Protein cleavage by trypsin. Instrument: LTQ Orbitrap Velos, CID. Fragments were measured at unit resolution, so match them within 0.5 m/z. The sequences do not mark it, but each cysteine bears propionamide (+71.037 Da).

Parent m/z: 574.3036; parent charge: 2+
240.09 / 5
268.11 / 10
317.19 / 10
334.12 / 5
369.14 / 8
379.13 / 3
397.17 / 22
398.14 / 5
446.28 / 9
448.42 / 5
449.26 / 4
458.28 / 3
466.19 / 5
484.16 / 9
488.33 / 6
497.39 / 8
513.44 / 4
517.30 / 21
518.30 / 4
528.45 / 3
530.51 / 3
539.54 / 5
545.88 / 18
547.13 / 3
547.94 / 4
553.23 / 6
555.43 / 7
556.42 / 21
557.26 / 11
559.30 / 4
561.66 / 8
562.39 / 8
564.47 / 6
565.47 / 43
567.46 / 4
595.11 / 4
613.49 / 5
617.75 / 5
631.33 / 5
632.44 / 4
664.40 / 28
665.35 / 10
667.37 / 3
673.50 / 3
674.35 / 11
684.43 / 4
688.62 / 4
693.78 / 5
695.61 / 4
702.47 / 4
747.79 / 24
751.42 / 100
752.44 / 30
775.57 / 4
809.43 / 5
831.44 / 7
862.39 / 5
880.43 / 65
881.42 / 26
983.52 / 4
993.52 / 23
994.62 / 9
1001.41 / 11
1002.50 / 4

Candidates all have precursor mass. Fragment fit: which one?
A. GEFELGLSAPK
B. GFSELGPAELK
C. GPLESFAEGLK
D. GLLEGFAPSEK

C, namely GPLESFAEGLK. Matched b and y fragment ions: 3 for A, 4 for B, 16 for C and 4 for D.

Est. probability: 99%
Peaks accounted for: 240.09 -> a3; 268.11 -> b3; 317.19 -> y3; 369.14 -> a4; 379.13 -> b4-H2O; 397.17 -> b4; 398.14 -> b4 iso1; 446.28 -> y4; 466.19 -> b5-H2O; 484.16 -> b5; 497.39 -> y9 2+; 517.30 -> y5; 518.30 -> y5 iso1; 545.88 -> y10 2+; 565.47 -> parent-H2O 2+; 631.33 -> b6; 664.40 -> y6; 665.35 -> y6 iso1; 674.35 -> a7; 702.47 -> b7; 751.42 -> y7; 752.44 -> y7 iso1; 831.44 -> b8; 862.39 -> y8-H2O; 880.43 -> y8; 881.42 -> y8 iso1; 983.52 -> b10-H2O; 993.52 -> y9; 994.62 -> y9 iso1; 1001.41 -> b10; 1002.50 -> b10 iso1